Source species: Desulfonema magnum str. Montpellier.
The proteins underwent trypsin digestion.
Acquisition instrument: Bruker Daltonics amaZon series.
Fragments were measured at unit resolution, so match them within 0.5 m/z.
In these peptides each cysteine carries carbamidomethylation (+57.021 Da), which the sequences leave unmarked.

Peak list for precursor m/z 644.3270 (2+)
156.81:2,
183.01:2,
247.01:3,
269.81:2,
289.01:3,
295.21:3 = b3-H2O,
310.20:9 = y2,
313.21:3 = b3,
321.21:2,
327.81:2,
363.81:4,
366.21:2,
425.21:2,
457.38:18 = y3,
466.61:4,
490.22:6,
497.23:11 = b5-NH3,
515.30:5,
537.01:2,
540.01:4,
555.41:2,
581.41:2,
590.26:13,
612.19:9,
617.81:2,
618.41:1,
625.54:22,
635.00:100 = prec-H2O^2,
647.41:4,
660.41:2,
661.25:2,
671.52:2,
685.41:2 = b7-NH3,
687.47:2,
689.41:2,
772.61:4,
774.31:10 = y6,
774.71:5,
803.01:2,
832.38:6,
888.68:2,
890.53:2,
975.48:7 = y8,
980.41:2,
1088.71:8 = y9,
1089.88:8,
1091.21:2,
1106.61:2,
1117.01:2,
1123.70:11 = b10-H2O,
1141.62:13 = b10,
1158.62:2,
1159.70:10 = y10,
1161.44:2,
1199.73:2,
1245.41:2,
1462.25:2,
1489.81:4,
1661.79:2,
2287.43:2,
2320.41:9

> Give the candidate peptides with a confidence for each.
KAISNSTEFYK [99%]

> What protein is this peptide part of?
Phasin domain-containing protein (dnm_047690, A0A975GPD3), residues 53 to 63.

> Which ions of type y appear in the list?
y2, y3, y6, y8, y9 and y10.